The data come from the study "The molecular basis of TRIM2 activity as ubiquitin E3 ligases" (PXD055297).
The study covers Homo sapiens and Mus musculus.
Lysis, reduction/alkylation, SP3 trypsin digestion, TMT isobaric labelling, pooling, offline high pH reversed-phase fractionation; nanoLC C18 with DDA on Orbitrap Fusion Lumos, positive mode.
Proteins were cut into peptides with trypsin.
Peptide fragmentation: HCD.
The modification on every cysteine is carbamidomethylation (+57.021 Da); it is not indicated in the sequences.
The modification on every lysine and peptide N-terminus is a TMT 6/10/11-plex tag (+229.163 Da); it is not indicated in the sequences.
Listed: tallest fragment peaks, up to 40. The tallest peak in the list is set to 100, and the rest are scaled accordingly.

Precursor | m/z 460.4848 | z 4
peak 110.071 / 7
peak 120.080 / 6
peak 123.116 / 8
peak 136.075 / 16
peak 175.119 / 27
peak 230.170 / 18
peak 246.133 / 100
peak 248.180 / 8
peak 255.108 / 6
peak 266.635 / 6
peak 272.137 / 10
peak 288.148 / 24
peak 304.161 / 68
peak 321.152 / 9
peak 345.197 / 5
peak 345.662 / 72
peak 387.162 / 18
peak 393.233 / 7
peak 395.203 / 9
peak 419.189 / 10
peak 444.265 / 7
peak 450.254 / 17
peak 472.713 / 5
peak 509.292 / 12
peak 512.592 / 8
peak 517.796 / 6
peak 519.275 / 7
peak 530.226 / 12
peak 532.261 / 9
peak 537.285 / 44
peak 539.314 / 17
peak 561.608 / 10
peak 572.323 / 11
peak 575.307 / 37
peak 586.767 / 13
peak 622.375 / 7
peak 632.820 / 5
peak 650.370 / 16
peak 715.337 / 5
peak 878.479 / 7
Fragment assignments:
175.119: y_1 +R
304.161: y_2 +E
419.189: y_3 +D
288.148: y_4++ +R
345.662: y_5++ +D
321.152: y_7+++ +RD
393.233: b_1 +Y
450.254: b_2 +G
537.285: b_3 +S
650.370: b_4 +I
878.479: b_6 +ID
517.796: b_7++ +R
575.307: b_8++ +D
632.820: b_9++ +D
512.592: b_11+++ +RD
472.713: y_7-NH3++
530.226: y_8-NH3++
586.767: y_9-NH3++
715.337: y_12-NH3++
519.275: b_3-H2O
509.292: a_3
622.375: a_4
272.137: int(DR)
387.162: int(DRD)
136.075: imm(Y)
230.170: cleaved tag
Rank 1: YGSIIDRDDRDER
Est. probability: 99%
Elemental formula: C73[13C]4H124N23[15N]O28; Calculated monoisotopic mass: 1837.9121 Da; Error: -1.1 ppm; Observed mass: 1837.910 Da; Order not shown by the fragments: I5-D6